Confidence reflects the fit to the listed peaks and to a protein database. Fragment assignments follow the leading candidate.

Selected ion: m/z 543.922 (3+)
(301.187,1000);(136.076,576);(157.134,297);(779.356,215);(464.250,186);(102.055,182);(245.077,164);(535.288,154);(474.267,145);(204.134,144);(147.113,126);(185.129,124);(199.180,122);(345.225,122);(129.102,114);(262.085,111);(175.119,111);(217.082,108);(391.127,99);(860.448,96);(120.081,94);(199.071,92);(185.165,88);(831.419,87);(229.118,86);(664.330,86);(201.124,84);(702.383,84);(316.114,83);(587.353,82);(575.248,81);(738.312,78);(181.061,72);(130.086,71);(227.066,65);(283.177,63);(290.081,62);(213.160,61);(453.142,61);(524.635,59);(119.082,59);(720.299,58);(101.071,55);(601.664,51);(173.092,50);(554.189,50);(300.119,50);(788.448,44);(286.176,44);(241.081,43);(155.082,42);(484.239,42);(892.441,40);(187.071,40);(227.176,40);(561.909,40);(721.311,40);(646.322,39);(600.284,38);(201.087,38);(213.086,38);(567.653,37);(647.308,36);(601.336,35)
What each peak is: {"102.055": "Imm-E", "129.102": "y1-H2O", "130.086": "y1-NH3", "136.076": "Imm-Y", "147.113": "y1", "155.082": "internal PG", "157.134": "a2", "173.092": "internal EA-CO", "185.129": "b2", "201.087": "internal EA", "201.124": "internal LD-CO", "204.134": "y2", "217.082": "internal DE-CO", "227.066": "internal DE-H2O", "229.118": "internal LD", "245.077": "internal DE", "262.085": "internal TC[Carbamidomethyl]", "283.177": "y3-H2O", "286.176": "b3", "290.081": "internal C[Carbamidomethyl]E", "301.187": "y3", "316.114": "internal DEA", "391.127": "internal TC[Carbamidomethyl]E", "453.142": "internal C[Carbamidomethyl]EY", "464.250": "y4", "535.288": "y5", "554.189": "internal TC[Carbamidomethyl]EY", "575.248": "b5", "646.322": "y6-H2O", "647.308": "y6-NH3", "664.330": "y6", "720.299": "b6-H2O", "738.312": "b6", "779.356": "y7", "892.441": "y8"}
Candidate: AITC[Carbamidomethyl]EYLDEAYPGK, probability 99%
Molecular formula: C72H108N16O25S
Calculated monoisotopic mass: 1628.7392 Da
Protein's organism: Homo sapiens
Neutral mass: 1628.744 Da

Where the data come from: The origin of the sample is Homo sapiens. Conditions of this sample: material: colorectal tissue, microdissected cells (FFPE); clinical group: cancer. Peptide fragmentation: HCD.